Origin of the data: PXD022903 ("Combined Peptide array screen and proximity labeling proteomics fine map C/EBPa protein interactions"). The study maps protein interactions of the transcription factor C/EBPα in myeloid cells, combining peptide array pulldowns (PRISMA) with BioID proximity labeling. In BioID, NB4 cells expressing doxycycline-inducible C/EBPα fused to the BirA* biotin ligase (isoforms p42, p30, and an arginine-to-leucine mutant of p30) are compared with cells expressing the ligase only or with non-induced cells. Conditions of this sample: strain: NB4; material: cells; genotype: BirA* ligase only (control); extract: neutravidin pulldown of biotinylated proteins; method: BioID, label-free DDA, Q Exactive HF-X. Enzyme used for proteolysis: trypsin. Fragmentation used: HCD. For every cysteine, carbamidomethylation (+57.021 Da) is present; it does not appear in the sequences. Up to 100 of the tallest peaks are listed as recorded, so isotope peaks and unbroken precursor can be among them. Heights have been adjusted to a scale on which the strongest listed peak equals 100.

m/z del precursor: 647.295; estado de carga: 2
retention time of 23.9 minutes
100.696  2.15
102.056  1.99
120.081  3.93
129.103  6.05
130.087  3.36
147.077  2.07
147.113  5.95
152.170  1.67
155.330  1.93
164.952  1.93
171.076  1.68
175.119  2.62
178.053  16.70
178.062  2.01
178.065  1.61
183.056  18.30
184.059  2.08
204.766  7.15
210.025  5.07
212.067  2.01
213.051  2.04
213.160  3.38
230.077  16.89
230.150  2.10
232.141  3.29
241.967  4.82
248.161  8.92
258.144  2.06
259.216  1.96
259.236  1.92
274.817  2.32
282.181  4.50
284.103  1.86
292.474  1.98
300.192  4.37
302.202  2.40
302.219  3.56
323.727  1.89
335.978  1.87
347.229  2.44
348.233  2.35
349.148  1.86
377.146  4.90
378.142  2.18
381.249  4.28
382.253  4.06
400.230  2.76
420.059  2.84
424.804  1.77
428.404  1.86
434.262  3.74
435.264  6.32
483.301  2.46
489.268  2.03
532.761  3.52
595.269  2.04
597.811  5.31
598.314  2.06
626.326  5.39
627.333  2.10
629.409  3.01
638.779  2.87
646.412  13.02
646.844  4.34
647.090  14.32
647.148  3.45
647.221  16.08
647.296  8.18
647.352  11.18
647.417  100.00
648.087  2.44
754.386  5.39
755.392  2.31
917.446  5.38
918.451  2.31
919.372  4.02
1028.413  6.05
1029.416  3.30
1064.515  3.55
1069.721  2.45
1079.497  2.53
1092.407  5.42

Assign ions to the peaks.
* 147.11 = y1
* 489.27 = y4
* 626.33 = y5
* 754.39 = y6
* 917.45 = y7
* 1064.52 = y8
* 532.76 = y8^2
* 230.08 = b2
* 377.15 = b3
* 919.37 = b7
* 129.10 = y1-H2O
* 130.09 = y1-NH3
* 258.14 = y2-H2O
* 212.07 = b2-H2O
* 213.05 = b2-NH3
* 349.15 = a3
* 638.78 = precursor-NH3^2
* 647.30 = precursor^2
* 102.06 = imm E
* 120.08 = imm F
* 627.33 = y5+i
* 755.39 = y6+i
* 918.45 = y7+i

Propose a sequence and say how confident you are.
1) DNFYQHNVEK (almost certain)

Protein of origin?
Poly(ADP-ribose) glycohydrolase (PARG, Q86W56), residues 116 to 125.

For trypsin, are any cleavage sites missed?
Missed cleavages: none.

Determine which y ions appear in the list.
y1, y4, y5, y6, y7 and y8.

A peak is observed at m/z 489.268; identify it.
At m/z 489.268 the ion is y4, which denotes the last 4 residues (NVEK), charge 1+.